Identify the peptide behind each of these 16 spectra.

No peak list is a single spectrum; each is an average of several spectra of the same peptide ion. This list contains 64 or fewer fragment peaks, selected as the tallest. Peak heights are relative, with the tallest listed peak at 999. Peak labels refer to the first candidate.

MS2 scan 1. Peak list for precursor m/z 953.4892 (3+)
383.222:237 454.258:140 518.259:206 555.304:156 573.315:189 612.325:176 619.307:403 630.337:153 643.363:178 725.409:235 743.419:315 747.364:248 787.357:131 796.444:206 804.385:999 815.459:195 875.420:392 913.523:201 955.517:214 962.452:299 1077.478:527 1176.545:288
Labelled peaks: 518.259 is y5 | 619.307 is y6 +T | 747.364 is y7 +Q | 804.385 is y8 +G | 875.420 is y9 +A | 962.452 is y10 +S | 1077.478 is y11 +D | 1176.545 is y12 +V | 787.357 is y15^2+ +FSY | 573.315 is b6 | 630.337 is b7 +G | 743.419 is b8 +I | 913.523 is b10 +AV | 383.222 is b4-H2O | 454.258 is b5-H2O | 555.304 is b6-H2O | 612.325 is b7-H2O | 725.409 is b8-H2O | 796.444 is b9-H2O
Assignment: SITVATGIAVTSIAFSYVDSAGQTQSAGR (prob. 0.90)

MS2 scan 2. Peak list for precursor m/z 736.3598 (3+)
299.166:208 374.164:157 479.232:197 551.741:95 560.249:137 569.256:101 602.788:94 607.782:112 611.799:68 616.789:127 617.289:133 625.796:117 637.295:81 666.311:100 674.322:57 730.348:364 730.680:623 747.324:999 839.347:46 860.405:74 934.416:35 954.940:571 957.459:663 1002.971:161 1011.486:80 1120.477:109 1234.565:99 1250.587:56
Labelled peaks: 747.324 is y7 | 374.164 is y7^2+ | 860.405 is y8 +I | 957.459 is y9 +P | 479.232 is y9^2+ | 954.940 is y18^2+ | 1011.486 is y19^2+ +L | 299.166 is b3 +QGL | 569.256 is b11^2+ | 1250.587 is b12 +L | 625.796 is b12^2+ | 674.322 is b13^2+ +P | 1002.971 is y19-NH3^2+ | 1120.477 is b11-NH3 | 560.249 is b11-H2O^2+ | 616.789 is b12-H2O^2+ | 617.289 is b12-NH3^2+ | 730.348 is precursor-H2O^3+ | 730.680 is precursor-NH3^3+
Assignment: QGLPDSTHVDSLPIPEGGMEK (prob. 0.90)

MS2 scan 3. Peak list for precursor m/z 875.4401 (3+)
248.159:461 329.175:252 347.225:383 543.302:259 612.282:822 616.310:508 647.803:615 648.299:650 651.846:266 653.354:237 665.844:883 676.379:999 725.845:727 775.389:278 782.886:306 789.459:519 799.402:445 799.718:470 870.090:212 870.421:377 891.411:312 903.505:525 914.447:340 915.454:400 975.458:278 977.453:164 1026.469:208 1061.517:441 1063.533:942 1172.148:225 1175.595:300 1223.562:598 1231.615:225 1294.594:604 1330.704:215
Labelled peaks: 248.159 is y2 +TK | 347.225 is y3 +V | 676.379 is y6 +SEI | 789.459 is y7 +L | 903.505 is y8 +N | 1063.533 is y9 +C(cam) | 1223.562 is y10 +C(cam) | 612.282 is y10^2+ | 1294.594 is y11 +A | 647.803 is y11^2+ | 725.845 is y13^2+ +GV | 977.453 is y17^2+ | 329.175 is b3 +TLN | 543.302 is b5 +LT | 914.447 is b8 +QQD | 1061.517 is b9 +F | 1231.615 is b11 +LG | 1330.704 is b12 +V | 653.354 is b6-H2O | 648.299 is y11^2+ isotope
Assignment: TLNLTQQDFLGVAC(cam)C(cam)NLSEIVTK (prob. 0.99)

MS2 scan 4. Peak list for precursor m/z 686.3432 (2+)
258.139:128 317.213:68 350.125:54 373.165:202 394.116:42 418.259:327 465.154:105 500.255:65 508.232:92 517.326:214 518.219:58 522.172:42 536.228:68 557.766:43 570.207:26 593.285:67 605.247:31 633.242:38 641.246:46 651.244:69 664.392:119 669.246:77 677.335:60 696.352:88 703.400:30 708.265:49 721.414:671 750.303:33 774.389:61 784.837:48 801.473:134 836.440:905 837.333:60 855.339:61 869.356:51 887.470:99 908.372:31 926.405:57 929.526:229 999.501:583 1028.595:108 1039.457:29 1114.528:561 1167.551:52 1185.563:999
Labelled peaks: 317.213 is y3 +GLK | 418.259 is y4 +T | 517.326 is y5 +V | 664.392 is y6 +F | 721.414 is y7 +G | 836.440 is y8 +D | 999.501 is y9 +Y | 500.255 is y9^2+ | 1114.528 is y10 +D | 557.766 is y10^2+ | 1185.563 is y11 +A | 593.285 is y11^2+ | 258.139 is b3 +SVA | 373.165 is b4 +D | 536.228 is b5 +Y | 708.265 is b7 +DG | 855.339 is b8 +F | 703.400 is y7-H2O | 1167.551 is y11-H2O | 518.219 is b5-H2O | 633.242 is b6-H2O | 837.333 is b8-H2O | 508.232 is a5 | 677.335 is precursor-H2O^2+ | 350.125 is internal ADY | 394.116 is internal DYD | 465.154 is internal ADYD
Assignment: SVADYDGFVTGLK (prob. 0.99)

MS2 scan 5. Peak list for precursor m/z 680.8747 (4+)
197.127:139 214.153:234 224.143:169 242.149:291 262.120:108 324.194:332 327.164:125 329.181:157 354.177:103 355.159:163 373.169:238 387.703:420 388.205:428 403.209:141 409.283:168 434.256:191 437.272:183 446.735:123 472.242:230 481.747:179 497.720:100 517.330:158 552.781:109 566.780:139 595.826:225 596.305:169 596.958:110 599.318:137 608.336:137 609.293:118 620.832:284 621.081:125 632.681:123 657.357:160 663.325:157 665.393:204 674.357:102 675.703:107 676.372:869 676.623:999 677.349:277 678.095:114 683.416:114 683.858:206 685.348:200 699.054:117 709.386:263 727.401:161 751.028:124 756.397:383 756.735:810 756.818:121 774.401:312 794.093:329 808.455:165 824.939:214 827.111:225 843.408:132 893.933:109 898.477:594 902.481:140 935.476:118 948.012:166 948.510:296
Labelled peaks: 517.330 is y5 | 434.256 is y8^2+ +HNV | 824.939 is y14^2+ | 898.477 is y15^2+ +F | 599.318 is y15^3+ | 948.012 is y16^2+ +V | 699.054 is y18^3+ +TV | 756.397 is y20^3+ +GD | 794.093 is y21^3+ +I | 595.826 is y21^4+ | 827.111 is y22^3+ +V | 242.149 is b2 +QI | 727.401 is b7 | 224.143 is b2-H2O | 324.194 is b3-NH3 | 437.272 is b4-NH3 | 608.336 is b6-H2O | 709.386 is b7-H2O | 808.455 is b8-H2O | 214.153 is a2 | 676.372 is precursor-H2O^4+ | 676.623 is precursor-NH3^4+ | 373.169 is internal GDTV | 756.735 is y20^3+ isotope | 948.510 is y16^2+ isotope
Assignment: QIVIGDTVVFTYNKQFHNVLAVSK (prob. 0.90)

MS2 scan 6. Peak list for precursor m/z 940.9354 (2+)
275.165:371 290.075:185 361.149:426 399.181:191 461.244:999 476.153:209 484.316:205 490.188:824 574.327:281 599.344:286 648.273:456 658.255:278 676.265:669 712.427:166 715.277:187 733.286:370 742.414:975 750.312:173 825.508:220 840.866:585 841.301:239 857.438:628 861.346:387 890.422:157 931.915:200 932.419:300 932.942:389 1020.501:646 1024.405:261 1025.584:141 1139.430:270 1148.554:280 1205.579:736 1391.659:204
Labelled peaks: 275.165 is y3 +AGK | 461.244 is y4 +W | 574.327 is y5 +L | 742.414 is y7 +PA | 857.438 is y8 +D | 1020.501 is y9 +Y | 1148.554 is y10 +Q | 1205.579 is y11 +G | 1391.659 is y12 +W | 840.866 is y14^2+ +C(cam)E | 361.149 is b3 +SLC(cam) | 490.188 is b4 +E | 676.265 is b5 +W | 733.286 is b6 +G | 861.346 is b7 +Q | 1024.405 is b8 +Y | 1139.430 is b9 +D | 658.255 is b5-H2O | 715.277 is b6-H2O | 648.273 is a5 | 931.915 is precursor-H2O^2+ | 290.075 is internal C(cam)E | 476.153 is internal C(cam)EW | 932.419 is precursor-H2O^2+ isotope
Assignment: SLC(cam)EWGQYDPALWAGK (prob. 0.99)

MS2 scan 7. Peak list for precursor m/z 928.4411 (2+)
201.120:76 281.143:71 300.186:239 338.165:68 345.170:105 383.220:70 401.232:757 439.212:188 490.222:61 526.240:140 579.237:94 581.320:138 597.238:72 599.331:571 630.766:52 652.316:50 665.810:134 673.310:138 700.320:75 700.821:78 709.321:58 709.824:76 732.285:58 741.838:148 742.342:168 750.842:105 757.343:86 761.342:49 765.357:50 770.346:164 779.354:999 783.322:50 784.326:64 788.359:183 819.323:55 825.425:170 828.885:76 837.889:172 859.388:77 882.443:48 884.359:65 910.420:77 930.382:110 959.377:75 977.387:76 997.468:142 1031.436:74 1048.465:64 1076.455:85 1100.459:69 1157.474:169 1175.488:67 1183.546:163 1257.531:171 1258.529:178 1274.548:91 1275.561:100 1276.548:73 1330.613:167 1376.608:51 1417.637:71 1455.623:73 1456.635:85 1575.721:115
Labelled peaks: 281.143 is y2 +VY | 338.165 is y3 +G | 439.212 is y4 +T | 526.240 is y5 +S | 673.310 is y6 +F | 859.388 is y7 +W | 1031.436 is y9 +GD | 1257.531 is y11 +PE | 1455.623 is y13 +PT | 201.120 is b2 +SL | 300.186 is b3 +V | 401.232 is b4 +T | 599.331 is b6 +PT | 825.425 is b8 +PE | 882.443 is b9 +G | 997.468 is b10 +D | 1183.546 is b11 +W | 1330.613 is b12 +F | 1417.637 is b13 +S | 1575.721 is b15 +TG | 383.220 is b4-H2O | 581.320 is b6-H2O | 345.170 is internal STGV | 597.238 is internal PTPEGD | 732.285 is internal PEGDWF | 1258.529 is y11 isotope | 1456.635 is y13 isotope
Assignment: SLVTPTPEGDWFSTGVY (prob. 0.99)

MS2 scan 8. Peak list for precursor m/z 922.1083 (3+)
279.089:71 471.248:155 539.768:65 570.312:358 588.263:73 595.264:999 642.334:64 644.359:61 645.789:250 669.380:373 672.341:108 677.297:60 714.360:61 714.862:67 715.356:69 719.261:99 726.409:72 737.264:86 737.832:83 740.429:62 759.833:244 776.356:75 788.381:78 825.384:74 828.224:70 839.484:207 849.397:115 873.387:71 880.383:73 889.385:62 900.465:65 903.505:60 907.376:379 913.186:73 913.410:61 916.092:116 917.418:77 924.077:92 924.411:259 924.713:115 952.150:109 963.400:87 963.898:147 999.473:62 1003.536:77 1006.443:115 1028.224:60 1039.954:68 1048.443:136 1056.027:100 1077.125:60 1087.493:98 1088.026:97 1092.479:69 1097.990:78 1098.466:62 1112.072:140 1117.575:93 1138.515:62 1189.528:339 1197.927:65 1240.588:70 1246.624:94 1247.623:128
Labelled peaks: 1092.479 is y9 | 1189.528 is y10 +P | 595.264 is y10^2+ | 645.789 is y11^2+ +T | 759.833 is y13^2+ +PM | 963.400 is y16^2+ +YDE | 1048.443 is y18^2+ +GI | 1097.990 is y19^2+ +V | 471.248 is b5 | 570.312 is b6 +V | 669.380 is b7 +V | 726.409 is b8 +G | 839.484 is b9 +I | 1117.575 is b11 +YD | 1246.624 is b12 +E | 889.385 is y7-H2O | 1039.954 is y18-NH3^2+ | 1138.515 is y20-H2O^2+ | 916.092 is precursor-H2O^3+ | 279.089 is internal YD | 963.898 is y16^2+ isotope | 1247.623 is b12 isotope
Assignment: TGQALVVGIYDEPMTPGQC(cam)NMVVER (prob. 0.90)

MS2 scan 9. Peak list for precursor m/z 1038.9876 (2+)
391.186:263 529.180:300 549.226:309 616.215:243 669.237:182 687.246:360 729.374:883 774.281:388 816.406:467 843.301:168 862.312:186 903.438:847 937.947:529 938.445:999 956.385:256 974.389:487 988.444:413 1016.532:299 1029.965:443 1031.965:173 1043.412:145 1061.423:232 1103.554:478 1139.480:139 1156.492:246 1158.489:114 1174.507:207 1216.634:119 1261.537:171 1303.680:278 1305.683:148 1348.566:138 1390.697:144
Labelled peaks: 391.186 is y3 +SER | 729.374 is y6 +PQI | 816.406 is y7 +S | 903.438 is y8 +S | 1016.532 is y9 +L | 1103.554 is y10 +S | 1216.634 is y11 +L | 1303.680 is y12 +S | 1390.697 is y13 +S | 937.947 is y18^2+ | 529.180 is b5 | 616.215 is b6 +S | 687.246 is b7 +A | 774.281 is b8 +S | 974.389 is b10 +SL | 1061.423 is b11 +S | 1174.507 is b12 +L | 1261.537 is b13 +S | 1348.566 is b14 +S | 669.237 is b7-H2O | 843.301 is b9-H2O | 956.385 is b10-H2O | 1043.412 is b11-H2O | 1156.492 is b12-H2O | 1029.965 is precursor-H2O^2+ | 938.445 is y18^2+ isotope
Assignment: SDPNDSASSLSLSSPQISER (prob. 0.99)

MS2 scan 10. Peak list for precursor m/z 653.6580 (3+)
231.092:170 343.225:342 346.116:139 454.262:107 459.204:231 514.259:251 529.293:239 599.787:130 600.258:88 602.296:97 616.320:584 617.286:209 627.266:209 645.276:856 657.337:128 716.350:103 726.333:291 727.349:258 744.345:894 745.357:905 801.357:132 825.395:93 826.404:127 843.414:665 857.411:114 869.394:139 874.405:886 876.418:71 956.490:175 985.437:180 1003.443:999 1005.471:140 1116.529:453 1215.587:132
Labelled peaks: 343.225 is y3 +PVK | 529.293 is y5 +GE | 616.320 is y6 +S | 745.357 is y7 +E | 874.405 is y8 +E | 1003.443 is y9 +E | 1116.529 is y10 +L | 1215.587 is y11 +V | 231.092 is b2 +TE | 346.116 is b3 +D | 459.204 is b4 +L | 645.276 is b5 +W | 744.345 is b6 +V | 843.414 is b7 +V | 956.490 is b8 +L | 454.262 is y4-H2O | 727.349 is y7-H2O | 985.437 is y9-H2O | 599.787 is y11-NH3^2+ | 627.266 is b5-H2O | 726.333 is b6-H2O | 825.395 is b7-H2O | 617.286 is a5 | 716.350 is a6 | 514.259 is internal DLWV
Assignment: TEDLWVVLEEESGEPVK (prob. 0.99)

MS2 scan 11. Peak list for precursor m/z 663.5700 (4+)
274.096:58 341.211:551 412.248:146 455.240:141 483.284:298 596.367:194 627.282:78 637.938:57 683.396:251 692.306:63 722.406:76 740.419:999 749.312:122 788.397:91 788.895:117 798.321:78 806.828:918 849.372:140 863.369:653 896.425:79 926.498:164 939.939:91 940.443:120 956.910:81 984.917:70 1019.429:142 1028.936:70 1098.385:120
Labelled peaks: 341.211 is y3 +PPK | 412.248 is y4 +A | 483.284 is y5 +A | 596.367 is y6 +I | 683.396 is y7 +S | 740.419 is y8 +G | 926.498 is y9 +W | 274.096 is b3 +SAD | 627.282 is b12^2+ | 749.312 is b14^2+ +ED | 806.828 is b15^2+ +D | 863.369 is b16^2+ +L | 637.938 is b17^3+ +W | 984.917 is b18^2+ +G | 722.406 is y8-H2O | 455.240 is y9-NH3^2+ | 798.321 is b15-NH3^2+ | 1019.429 is b19-H2O^2+
Assignment: SADIKPSTSHNDEDDLWGSIAAPPK (prob. 0.90)

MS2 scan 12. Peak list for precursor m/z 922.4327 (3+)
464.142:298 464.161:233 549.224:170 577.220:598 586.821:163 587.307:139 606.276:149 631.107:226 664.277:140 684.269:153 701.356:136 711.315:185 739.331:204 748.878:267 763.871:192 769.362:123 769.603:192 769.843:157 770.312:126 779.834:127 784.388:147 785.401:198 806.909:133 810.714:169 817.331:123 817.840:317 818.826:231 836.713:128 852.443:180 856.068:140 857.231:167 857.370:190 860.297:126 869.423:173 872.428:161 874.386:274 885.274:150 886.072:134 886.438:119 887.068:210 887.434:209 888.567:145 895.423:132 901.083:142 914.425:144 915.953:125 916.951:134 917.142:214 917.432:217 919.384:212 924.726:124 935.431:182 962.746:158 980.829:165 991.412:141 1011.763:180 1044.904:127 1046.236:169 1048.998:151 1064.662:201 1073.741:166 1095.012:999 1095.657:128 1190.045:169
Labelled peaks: 785.401 is y7 | 872.428 is y8 +S | 748.878 is y13^2+ | 1095.012 is y19^2+ | 464.142 is b4 | 577.220 is b5 +I | 817.331 is b14^2+ | 915.953 is y16-NH3^2+ | 549.224 is a5 | 901.083 is precursor-CH4SO^3+
Assignment: SDM(ox)NIPEDVHDNHILFSPESPLSR (prob. 0.90)

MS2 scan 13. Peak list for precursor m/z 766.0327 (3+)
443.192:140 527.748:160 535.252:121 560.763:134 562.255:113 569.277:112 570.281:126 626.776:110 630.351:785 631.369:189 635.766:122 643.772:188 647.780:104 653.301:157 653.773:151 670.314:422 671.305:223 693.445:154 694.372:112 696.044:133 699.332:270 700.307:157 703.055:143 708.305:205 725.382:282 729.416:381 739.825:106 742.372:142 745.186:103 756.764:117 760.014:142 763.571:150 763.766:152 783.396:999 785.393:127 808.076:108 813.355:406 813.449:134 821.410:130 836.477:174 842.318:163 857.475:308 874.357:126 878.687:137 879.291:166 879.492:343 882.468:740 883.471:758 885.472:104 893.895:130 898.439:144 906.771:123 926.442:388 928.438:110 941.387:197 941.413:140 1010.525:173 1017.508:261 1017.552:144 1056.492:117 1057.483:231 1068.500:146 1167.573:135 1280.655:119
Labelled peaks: 670.314 is y5 | 783.396 is y6 +I | 882.468 is y7 +V | 1010.525 is y8 +Q | 742.372 is y12^2+ | 1056.492 is y18^2+ | 569.277 is b6 | 813.355 is b8 +ED | 926.442 is b9 +I | 1057.483 is b10 +M | 653.301 is y5-NH3 | 898.439 is a9 | 760.014 is precursor-H2O^3+ | 883.471 is y7 isotope
Assignment: SPVDGLEDIMDNQVIC(cam)SIYK (prob. 0.90)

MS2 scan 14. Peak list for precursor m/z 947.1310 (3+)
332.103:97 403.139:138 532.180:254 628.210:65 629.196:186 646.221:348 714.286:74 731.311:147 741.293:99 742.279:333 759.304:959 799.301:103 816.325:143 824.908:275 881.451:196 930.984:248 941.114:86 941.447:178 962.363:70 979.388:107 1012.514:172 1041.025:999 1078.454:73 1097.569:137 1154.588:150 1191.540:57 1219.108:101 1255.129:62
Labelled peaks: 824.908 is y14^2+ | 881.451 is y15^2+ +I | 930.984 is y16^2+ +V | 1012.514 is y17^2+ +Y | 1041.025 is y18^2+ +G | 1097.569 is y19^2+ +I | 1154.588 is y20^2+ +N | 1219.108 is y21^2+ +E | 332.103 is b3 +SDE | 403.139 is b4 +A | 532.180 is b5 +E | 646.221 is b6 +N | 759.304 is b7 +I | 816.325 is b8 +G | 979.388 is b9 +Y | 1078.454 is b10 +V | 1191.540 is b11 +I | 628.210 is b6-H2O | 629.196 is b6-NH3 | 741.293 is b7-H2O | 742.279 is b7-NH3 | 799.301 is b8-NH3 | 962.363 is b9-NH3 | 731.311 is a7 | 941.114 is precursor-H2O^3+ | 941.447 is precursor-NH3^3+
Assignment: SDEAENIGYVIPTTVVSHFLNDYQK (prob. 0.90)

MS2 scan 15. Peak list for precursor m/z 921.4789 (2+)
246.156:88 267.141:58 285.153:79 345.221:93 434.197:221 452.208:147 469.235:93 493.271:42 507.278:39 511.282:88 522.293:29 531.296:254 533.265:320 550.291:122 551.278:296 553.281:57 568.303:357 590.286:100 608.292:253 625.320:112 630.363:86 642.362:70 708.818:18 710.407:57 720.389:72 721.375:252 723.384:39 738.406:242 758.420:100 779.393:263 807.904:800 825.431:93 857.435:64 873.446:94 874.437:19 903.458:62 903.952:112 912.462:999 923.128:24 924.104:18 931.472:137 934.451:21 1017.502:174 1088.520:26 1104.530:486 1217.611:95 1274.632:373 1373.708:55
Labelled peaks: 246.156 is y2 +AR | 345.221 is y3 +V | 531.296 is y4 +W | 630.363 is y5 +V | 758.420 is y6 +Q | 873.446 is y7 +D | 1017.502 is y9 +SG | 1104.530 is y10 +S | 1217.611 is y11 +I | 1274.632 is y12 +G | 1373.708 is y13 +V | 779.393 is y15^2+ +PS | 807.904 is y16^2+ +G | 857.435 is y17^2+ +V | 285.153 is b3 +QVG | 469.235 is b5 +PS | 568.303 is b6 +V | 625.320 is b7 +G | 738.406 is b8 +I | 825.431 is b9 +S | 912.462 is b10 +S | 267.141 is b3-H2O | 452.208 is b5-NH3 | 550.291 is b6-H2O | 551.278 is b6-NH3 | 608.292 is b7-NH3 | 720.389 is b8-H2O | 721.375 is b8-NH3 | 710.407 is a8 | 874.437 is y7 isotope
Assignment: QVGPSVGISSGDQVWVAR (prob. 0.99)

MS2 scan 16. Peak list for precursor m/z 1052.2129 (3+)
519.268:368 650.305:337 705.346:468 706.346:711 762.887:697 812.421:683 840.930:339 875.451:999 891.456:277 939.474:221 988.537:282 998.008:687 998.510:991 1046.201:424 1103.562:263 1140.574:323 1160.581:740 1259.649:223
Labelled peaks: 519.268 is y5 | 705.346 is y6 +W | 875.451 is y8 +GL | 988.537 is y9 +I | 1103.562 is y10 +D | 1160.581 is y11 +G | 1259.649 is y12 +V | 706.346 is b12^2+ | 762.887 is b13^2+ +L | 812.421 is b14^2+ +V | 840.930 is b15^2+ +G | 891.456 is b16^2+ +T | 998.008 is b18^2+ +NV | 1140.574 is b21^2+ +GDI | 939.474 is b17-H2O^2+ | 1046.201 is precursor-H2O^3+ | 998.510 is b18^2+ isotope
Assignment: SMDFHPLQQTLLLVGTNVGDIGLWDVGTK (prob. 0.90)

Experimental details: In terms of species, the sample is from Zea mays. Acquired with CID fragmentation.